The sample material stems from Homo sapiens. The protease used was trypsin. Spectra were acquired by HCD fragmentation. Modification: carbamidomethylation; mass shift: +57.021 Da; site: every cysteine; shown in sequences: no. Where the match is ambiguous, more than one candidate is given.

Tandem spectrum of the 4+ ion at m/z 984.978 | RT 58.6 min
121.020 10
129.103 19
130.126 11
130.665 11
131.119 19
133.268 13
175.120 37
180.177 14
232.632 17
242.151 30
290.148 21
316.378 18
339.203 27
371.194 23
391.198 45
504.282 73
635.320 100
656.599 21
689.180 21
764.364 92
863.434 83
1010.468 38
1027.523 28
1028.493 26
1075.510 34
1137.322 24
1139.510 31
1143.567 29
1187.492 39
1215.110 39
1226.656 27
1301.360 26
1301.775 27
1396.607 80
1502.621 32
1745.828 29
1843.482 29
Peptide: LQEELSQAESTIDELKEQVDAALGAEEM[Oxidation]VEMLTDR (very likely)
PTMs: oxidation on M28; Formula: C163H270N42O66S2; Explained intensity: 60%; Bonds covered: 14 of 34; Source protein: Dynactin subunit 1 (DCTN1, Q14203); Residues: 412-446; Residues the ladder does not order: L1-Q2, E4-E9, S10-D20, A21-L23, G24-E26
Fragment matches:
175.120	y(1)
290.148	y(2)
391.198	y(3)
504.282	y(4)
635.320	y(5)
764.364	y(6)
863.434	y(7)
1010.468	y(8)
1139.510	y(9)
1396.607	y(12)
242.151	b(2)
371.194	b(3)
1028.493	b(9)
1143.567	b(20)++
1075.510	y(9)-CH4SO